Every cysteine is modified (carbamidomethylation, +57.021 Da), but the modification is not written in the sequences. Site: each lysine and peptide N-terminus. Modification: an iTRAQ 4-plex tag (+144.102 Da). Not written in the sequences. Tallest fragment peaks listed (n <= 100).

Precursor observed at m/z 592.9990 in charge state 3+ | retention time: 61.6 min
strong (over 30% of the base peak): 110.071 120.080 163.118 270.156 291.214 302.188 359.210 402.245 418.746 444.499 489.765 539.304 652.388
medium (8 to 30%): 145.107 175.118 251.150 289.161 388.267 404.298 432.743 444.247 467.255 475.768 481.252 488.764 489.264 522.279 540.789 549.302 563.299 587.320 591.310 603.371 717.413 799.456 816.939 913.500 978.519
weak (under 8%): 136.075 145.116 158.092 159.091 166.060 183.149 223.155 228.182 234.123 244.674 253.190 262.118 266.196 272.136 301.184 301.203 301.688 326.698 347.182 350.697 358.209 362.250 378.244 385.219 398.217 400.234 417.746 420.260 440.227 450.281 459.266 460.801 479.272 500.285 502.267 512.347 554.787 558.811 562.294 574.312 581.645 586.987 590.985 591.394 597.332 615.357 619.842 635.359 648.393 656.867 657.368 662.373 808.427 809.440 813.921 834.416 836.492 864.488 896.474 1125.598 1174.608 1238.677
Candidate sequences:
- AKDNFNFLHLNR, very high
Precursor mass error: +4.3 ppm
Intensity explained: 60%
Protein: ATPase family AAA domain-containing protein 2 (ATAD2, Q6PL18)
Residues: 771-782
Peak annotations: 110.07 imm. H; 120.08 imm. F; 158.09 y1-NH3; 175.12 y1; 223.16 int(LH-CO); 234.12 int(NF-CO); 244.67 b2^2; 251.15 int(LH); 262.12 int(NF); 270.16 y4^2; 272.14 y2-NH3; 289.16 y2; 302.19 b3^2; 326.70 y5^2; 350.70 b4-NH3^2; 359.21 b4^2; 385.22 y3-NH3; 398.22 int(FLH); 400.23 y6^2; 402.25 y3; 432.74 b5^2; 481.25 b6-NH3^2; 489.77 b6^2; 522.28 y4-NH3; 539.30 y4; 554.79 b7-NH3^2; 563.30 b7^2; 586.99 p-H2O^3; 587.32 p-NH3^3; 603.37 b3; 619.84 b8^2; 635.36 y5-NH3; 652.39 y5; 717.41 b4; 799.46 y6; 864.49 b5; 896.47 y7-NH3; 913.50 y7; 978.52 b6; 1125.60 b7; 1174.61 y9; 1238.68 b8

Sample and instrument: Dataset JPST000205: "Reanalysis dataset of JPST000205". Material from Homo sapiens was analysed. Sample conditions: strain: HCT116; material: cells; health: colorectal cancer; itraq mix: metastatic clone (116, 117) vs non-metastatic parent clone (114, 115). Enzyme used for proteolysis: trypsin. Instrument used: LTQ Orbitrap Velos.